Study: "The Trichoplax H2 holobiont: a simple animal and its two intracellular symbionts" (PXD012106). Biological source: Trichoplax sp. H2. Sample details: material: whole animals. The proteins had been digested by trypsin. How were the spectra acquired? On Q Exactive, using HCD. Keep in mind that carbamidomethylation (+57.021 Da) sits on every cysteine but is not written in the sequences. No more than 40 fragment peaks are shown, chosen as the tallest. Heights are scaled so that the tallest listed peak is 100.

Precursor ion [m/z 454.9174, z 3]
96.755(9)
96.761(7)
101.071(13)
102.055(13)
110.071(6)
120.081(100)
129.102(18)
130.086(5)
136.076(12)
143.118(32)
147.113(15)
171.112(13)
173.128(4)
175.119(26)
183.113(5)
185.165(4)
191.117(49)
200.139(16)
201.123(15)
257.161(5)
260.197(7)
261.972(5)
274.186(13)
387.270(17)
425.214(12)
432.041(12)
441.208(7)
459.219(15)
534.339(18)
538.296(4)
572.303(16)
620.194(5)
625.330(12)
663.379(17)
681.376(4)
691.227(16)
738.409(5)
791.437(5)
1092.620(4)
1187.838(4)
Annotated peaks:
imm. Q	101.071
imm. E	102.055
b3-H2O^2	120.081
int SL-CO	173.128
y1	175.119
int SL-H2O	183.113
int SL	201.123
b3	257.161
y2	274.186
y3	387.270
b5-H2O	441.208
b5	459.219
y4	534.339
b6	572.303
y5	663.379
y6	791.437
Proposed peptide: KGADSLQEFLVR
Confidence: 99%
Also possible: none
Modified residues: none; Elemental formula: C60H99N17O19; Mass error: +0.0 ppm; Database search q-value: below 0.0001; Protein: RNA helicase (TRIADDRAFT_33552, B3SCV4); Residues: 374-385; Observed mass: 1361.730 Da; Residues whose order the peaks leave open: K1-A3, D4-S5